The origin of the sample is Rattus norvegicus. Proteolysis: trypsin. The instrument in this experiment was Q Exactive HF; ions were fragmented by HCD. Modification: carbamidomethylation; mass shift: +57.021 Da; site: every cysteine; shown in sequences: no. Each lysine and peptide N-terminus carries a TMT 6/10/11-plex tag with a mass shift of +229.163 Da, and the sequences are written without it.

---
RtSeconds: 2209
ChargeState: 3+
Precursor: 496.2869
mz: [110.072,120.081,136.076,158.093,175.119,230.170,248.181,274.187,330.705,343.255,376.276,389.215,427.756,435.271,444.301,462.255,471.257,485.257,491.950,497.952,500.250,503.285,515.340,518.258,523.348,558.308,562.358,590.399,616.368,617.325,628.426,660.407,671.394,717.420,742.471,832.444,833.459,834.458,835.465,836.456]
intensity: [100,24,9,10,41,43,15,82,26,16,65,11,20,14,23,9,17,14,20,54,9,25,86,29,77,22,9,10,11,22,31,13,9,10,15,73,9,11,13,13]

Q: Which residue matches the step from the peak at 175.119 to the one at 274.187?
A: For a gap of 99.068, the match is valine (V), with residue mass 99.068.

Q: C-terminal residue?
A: That is arginine (R).

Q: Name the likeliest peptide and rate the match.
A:
  TIALNQVEDVR	very high

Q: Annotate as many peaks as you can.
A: {"y1-NH3": 158.093, "y1": 175.119, "intact tag": 230.170, "y2": 274.187, "y3": 389.215, "b2": 444.301, "y4-H2O": 500.250, "b3": 515.340, "y4": 518.258, "y5": 617.325, "b4": 628.426, "b5": 742.471}